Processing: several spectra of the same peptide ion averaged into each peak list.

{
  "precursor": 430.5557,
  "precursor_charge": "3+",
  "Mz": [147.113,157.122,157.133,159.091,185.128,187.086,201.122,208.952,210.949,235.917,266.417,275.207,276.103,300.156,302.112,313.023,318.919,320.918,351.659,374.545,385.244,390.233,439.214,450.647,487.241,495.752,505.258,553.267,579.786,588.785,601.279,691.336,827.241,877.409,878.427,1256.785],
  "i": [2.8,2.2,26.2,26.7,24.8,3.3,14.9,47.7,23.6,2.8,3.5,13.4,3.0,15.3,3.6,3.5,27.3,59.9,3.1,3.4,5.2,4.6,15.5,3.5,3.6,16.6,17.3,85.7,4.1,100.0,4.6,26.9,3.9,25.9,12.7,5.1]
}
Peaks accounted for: {"147.113": "y1 +K", "275.207": "y2 +K", "390.233": "y3 +D", "505.258": "y4 +D", "691.336": "y5 +W", "877.409": "y6 +W", "439.214": "y6++", "495.752": "y7++ +I", "553.267": "y8++ +D", "588.785": "y9++ +A", "185.128": "b2 +LA", "300.156": "b3 +D", "487.241": "y4-H2O", "579.786": "y9-H2O++", "157.133": "a2", "302.112": "internal WD", "601.279": "internal DIWW", "159.091": "W immonium", "878.427": "y6 13C"}
Leading candidate: LADIWWDDKK
Est. probability: 0.99
Formula: C61H88N14O17; Calculated mass: 1288.6452 Da; Bond coverage: 9 of 9

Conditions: Fragmentation method: HCD.